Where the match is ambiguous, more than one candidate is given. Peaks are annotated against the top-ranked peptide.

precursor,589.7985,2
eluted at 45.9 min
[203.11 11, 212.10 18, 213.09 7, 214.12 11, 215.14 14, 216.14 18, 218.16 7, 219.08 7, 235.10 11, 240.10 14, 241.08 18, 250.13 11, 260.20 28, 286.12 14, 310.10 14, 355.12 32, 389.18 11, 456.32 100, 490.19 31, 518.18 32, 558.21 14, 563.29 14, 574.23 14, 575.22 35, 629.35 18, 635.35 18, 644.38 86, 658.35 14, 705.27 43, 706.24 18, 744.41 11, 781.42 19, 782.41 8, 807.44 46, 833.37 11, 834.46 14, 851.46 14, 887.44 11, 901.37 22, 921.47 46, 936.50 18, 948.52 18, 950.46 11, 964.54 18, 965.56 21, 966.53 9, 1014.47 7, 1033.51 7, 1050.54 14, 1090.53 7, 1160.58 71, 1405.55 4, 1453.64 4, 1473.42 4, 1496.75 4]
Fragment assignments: 260.20 y2+; 456.32 y4+; 644.38 y6+; 807.44 y7+; 921.47 y8+; 1050.54 y9+; 1033.51 y9-NH3+; 240.10 b2-H2O+; 241.08 b2-NH3+; 355.12 b3-NH3+; 518.18 b4-NH3+; 574.23 b5-H2O+; 575.22 b5-NH3+; 705.27 b6-H2O+; 706.24 b6-NH3+; 901.37 b8-H2O+; 1014.47 b9-H2O+; 286.12 int GMP
Potential peptides:
* QENYGMPVIK (99%)
PTMs: none
Explained intensity: 53%
Bonds covered: 6 of 9
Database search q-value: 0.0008
Measured neutral mass: 1177.582 Da
Residues the ladder does not order: G5-M6, P7-V8, I9-K10

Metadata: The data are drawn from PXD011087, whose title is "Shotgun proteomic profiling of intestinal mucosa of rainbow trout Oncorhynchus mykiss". In terms of species, the sample is from Oncorhynchus mykiss. Conditions of this sample: material: posterior intestinal mucosa; treatment: Yersinia ruckeri biotype 2 (A7959-11) bath exposure; time: 3 days post exposure; extract: FASP tryptic digest. Proteolytic enzyme: trypsin. Tandem mass spectra were obtained on TripleTOF 5600.